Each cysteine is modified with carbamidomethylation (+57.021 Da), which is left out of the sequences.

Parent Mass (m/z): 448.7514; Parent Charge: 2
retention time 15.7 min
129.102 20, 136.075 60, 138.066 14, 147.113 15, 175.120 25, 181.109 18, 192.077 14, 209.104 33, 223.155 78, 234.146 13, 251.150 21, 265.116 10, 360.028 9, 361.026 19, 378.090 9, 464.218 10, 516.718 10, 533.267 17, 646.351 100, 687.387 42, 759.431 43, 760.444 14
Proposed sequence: HIIEQTR
Confidence: very strong
Formula: C38H65N13O12; Error: +0.8 ppm; Backbone bonds with an ion: 4 of 6; From protein: Pyruvate kinase (pykA, Q5ZZ75); Measured neutral mass: 895.488 Da
Peak labels: [(175.120, "y1"), (223.155, "a2"), (251.150, "b2"), (533.267, "y4"), (646.351, "y5"), (759.431, "y6")]

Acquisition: Species listed for the study: Legionella pneumophila subsp. pneumophila and Legionella pneumophila subsp. pneumophila str. Philadelphia 1. Endogenous methylcrotonyl-CoA carboxylase from Legionella pneumophila was purified by affinity chromatography and resolved by SDS-PAGE. Excised gel bands were analysed by mass spectrometry to confirm the protein components identified in the cryo-EM structure. Experimental condition: strain: Philadelphia 1 (ATCC 33152); extract: StrepXT affinity purification, SDS-PAGE gel band. Digestion was done with trypsin. For these measurements the instrument was Orbitrap Exploris 240.